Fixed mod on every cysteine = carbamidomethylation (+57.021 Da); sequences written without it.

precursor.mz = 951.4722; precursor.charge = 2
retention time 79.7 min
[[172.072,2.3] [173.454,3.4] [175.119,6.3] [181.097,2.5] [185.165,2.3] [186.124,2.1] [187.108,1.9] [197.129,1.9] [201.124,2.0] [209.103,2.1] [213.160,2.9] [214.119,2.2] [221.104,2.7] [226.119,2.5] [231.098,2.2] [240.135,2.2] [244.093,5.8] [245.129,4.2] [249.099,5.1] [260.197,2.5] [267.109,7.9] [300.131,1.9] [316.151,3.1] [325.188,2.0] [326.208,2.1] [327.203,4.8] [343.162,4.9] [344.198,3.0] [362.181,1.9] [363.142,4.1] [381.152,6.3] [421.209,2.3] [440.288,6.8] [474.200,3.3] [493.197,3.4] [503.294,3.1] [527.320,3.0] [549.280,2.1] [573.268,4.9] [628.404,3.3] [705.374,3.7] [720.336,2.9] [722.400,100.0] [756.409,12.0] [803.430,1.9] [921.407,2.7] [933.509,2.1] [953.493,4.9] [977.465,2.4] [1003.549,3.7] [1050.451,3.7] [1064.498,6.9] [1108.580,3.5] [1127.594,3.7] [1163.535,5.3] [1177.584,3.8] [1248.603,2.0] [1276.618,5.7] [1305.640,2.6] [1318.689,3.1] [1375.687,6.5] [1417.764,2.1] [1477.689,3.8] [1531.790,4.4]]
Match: GNQAGVVILEENENYPR [very likely]
PTMs: none; Chemical formula: C81H128N24O29; Mass error: +1.0 ppm; Matched intensity: 14%; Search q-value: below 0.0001; From protein: Phenazine biosynthesis protein, PhzF family (phzF, D5RB85); Protein's organism: Fusobacterium nucleatum; Precursor neutral mass: 1900.930 Da
Peak labels: {"172.072": "b2", "175.119": "y1", "300.131": "b3", "549.280": "y4", "573.268": "y9-H2O^2+", "921.407": "y7", "1050.451": "y8", "1163.535": "y9", "1276.618": "y10", "1375.687": "y11", "1531.790": "y13"}
Further peaks fit a co-eluting peptide: IVNVGDGAISANSSDAVTGR (2+), giving b2 213.160, b3 327.203, y5 503.294, y10 977.465, y11 1064.498, y12 1177.584, y14 1305.640, y16 1477.689

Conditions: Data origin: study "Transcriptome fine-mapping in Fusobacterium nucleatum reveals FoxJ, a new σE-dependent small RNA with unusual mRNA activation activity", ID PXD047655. The sample was obtained from Fusobacterium nucleatum subsp. nucleatum ATCC 23726. Recorded for this sample: strain: ATCC 23726; material: cells; genome: NZ_CP028109.1. Enzyme: trypsin. For these measurements the instrument was Orbitrap Fusion and fragmentation was done by HCD.